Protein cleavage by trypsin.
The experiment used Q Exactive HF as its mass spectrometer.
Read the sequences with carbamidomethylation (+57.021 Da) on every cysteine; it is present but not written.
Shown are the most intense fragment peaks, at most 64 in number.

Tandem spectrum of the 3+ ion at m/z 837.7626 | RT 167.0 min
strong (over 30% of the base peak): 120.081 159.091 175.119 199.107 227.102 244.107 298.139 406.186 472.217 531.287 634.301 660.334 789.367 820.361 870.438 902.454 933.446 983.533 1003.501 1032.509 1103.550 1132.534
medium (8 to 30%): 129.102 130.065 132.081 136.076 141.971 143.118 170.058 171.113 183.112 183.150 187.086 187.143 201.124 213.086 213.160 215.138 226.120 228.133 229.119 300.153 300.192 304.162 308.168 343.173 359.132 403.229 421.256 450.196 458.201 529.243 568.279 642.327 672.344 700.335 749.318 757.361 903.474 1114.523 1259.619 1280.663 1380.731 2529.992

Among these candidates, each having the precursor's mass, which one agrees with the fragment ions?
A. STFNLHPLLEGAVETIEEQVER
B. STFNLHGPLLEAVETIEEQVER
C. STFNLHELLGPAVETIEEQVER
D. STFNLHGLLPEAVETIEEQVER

STFNLHGLLPEAVETIEEQVER, listed as D. The matched b and y ions number 12 for A, 13 for B, 12 for C and 15 for D.

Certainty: almost certain
Assigned peaks: 983.533 [b9], 789.367 [y6], 175.119 [y1], 1003.501 [y8], 870.438 [b8], 298.139 [int PEA], 660.334 [y5], 531.287 [y4], 120.081 [F immonium], 902.454 [y7], 1132.534 [y9], 757.361 [b7], 403.229 [y3], 308.168 [int LHG], 1280.663 [b12], 642.327 [y5-H2O], 304.162 [y2], 700.335 [b6], 1114.523 [y9-H2O], 300.153 [int EAV], 672.344 [a6], 421.256 [int LHGL], 450.196 [b4]
Probable co-eluting peptide: LDWGVAVLADLDACR [z=2] - 229.119 [b2], 406.186 [y3], 472.217 [b4], 749.318 [y6], 820.361 [y7], 933.446 [y8], 1032.509 [y9], 1103.550 [y10]